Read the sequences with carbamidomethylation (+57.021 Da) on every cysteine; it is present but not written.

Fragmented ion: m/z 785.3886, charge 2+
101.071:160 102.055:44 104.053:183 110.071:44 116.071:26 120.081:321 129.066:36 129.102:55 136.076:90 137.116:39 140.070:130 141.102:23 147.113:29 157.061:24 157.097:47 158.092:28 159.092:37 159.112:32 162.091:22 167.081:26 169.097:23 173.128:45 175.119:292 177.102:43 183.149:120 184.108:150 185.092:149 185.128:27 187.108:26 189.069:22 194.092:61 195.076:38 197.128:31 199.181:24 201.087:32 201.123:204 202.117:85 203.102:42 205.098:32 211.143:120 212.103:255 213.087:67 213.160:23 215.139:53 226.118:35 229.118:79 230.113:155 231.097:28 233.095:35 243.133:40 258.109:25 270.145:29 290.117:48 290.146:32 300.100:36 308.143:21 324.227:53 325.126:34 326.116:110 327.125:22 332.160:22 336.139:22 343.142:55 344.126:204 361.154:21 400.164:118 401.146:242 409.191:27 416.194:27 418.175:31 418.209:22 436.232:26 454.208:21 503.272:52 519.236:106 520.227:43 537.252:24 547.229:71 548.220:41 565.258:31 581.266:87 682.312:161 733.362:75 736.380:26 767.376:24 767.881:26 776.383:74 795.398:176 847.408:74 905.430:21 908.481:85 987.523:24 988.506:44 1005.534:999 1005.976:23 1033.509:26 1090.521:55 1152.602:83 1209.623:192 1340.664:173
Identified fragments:
175.119	y1
290.146	y2
581.266	y4
682.312	y5
795.398	y6
908.481	y7
1005.534	y8
503.272	y8^2
1152.602	y9
1209.623	y10
1340.664	y11
230.113	b2
361.154	b3
418.175	b4
158.092	y1-NH3
987.523	y8-H2O
988.506	y8-NH3
212.103	b2-H2O
213.087	b2-NH3
343.142	b3-H2O
344.126	b3-NH3
400.164	b4-H2O
401.146	b4-NH3
547.229	b5-H2O
548.220	b5-NH3
101.071	a1
202.117	a2
776.383	precursor-H2O^2
177.102	internal GF-CO
183.149	internal PL-CO
189.069	internal MG
197.128	internal LT-H2O
205.098	internal GF
211.143	internal PL
215.139	internal LT
233.095	internal TM
290.117	internal TMG
324.227	internal PLL
336.139	internal MGF
104.053	immonium M
120.081	immonium F
136.076	immonium Y
Interpretation: QTMGFPLLTYQDR [99%]
Explained intensity: 66%; Protein match: DNA-directed RNA polymerase I subunit RPA2 (POLR1B, Q9H9Y6); Protein's organism: Homo sapiens; Observed mass: 1568.763 Da; Stretches of unproven order: Q1-T2, Y10-Q11

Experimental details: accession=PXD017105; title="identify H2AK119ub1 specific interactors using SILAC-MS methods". The specimen is from Homo sapiens. The study seeks nuclear proteins that bind specifically to nucleosomes carrying H2A lysine 119 monoubiquitination. Immobilised unmodified H2A or H2AK119ub1 mononucleosomes were incubated with SILAC light or heavy 293T nuclear extracts, and the pull-downs were combined and analysed in forward and label-swapped reverse experiments, each in duplicate. enzyme=trypsin. Instrument: Q Exactive (fragmentation by HCD).